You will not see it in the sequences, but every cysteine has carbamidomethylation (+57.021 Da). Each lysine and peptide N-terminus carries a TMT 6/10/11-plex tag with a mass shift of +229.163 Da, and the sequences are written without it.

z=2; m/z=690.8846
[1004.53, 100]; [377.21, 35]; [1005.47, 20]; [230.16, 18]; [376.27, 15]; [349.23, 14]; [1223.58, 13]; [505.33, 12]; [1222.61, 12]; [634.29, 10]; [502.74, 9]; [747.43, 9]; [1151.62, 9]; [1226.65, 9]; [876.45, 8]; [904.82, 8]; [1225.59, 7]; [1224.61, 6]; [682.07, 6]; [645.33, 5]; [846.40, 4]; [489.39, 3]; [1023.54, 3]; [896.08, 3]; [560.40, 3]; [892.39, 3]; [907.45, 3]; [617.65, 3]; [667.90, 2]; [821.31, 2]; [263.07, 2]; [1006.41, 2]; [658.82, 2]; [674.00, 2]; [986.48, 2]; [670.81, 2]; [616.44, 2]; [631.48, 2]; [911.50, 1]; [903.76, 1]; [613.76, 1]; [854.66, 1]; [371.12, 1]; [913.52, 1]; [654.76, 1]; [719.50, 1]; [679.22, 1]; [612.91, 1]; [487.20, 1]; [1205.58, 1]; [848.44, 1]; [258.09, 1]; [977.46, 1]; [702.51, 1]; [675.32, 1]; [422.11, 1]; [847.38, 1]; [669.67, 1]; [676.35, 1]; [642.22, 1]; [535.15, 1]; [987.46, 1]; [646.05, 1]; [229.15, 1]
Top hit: FPCLEEK, 99%
Modifications: only the fixed ones
Formula: C57[13C]8H103N11[15N]2O17S
Theoretical neutral mass: 1379.7525 Da
Mass error: +1.6 ppm
Explained intensity: 55%
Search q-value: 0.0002
Protein match: RNA cytidine acetyltransferase (NAT10, Q9H0A0)
Location: 656-662
Observed mass: 1379.755 Da
Order not shown by the fragments: C3-E5
Peak annotations: 376.27 -> y(1), 505.33 -> y(2), 907.45 -> y(5), 1004.53 -> y(6), 502.74 -> y(6)++, 377.21 -> b(1), 876.45 -> b(5), 349.23 -> a(1), 634.29 -> b(3) or y(3), 747.43 -> y(4) or b(4), 682.07 -> precursor-H2O++

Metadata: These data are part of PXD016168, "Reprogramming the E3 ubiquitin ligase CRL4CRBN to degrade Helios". Sample from Homo sapiens. Sample conditions: run type: fraction series; strain: Jurkat; material: cells; health: T-cell acute lymphoblastic leukemia cell line; time: 4 hours; tmt channels: vehicle (DMSO) x3, ALV1 1 µM, ALV2 1 µM; fraction: 3. The protease used was trypsin. The spectra come from Orbitrap Fusion Lumos, and fragmentation was by CID. Expect fragment mass errors of up to 0.5 m/z.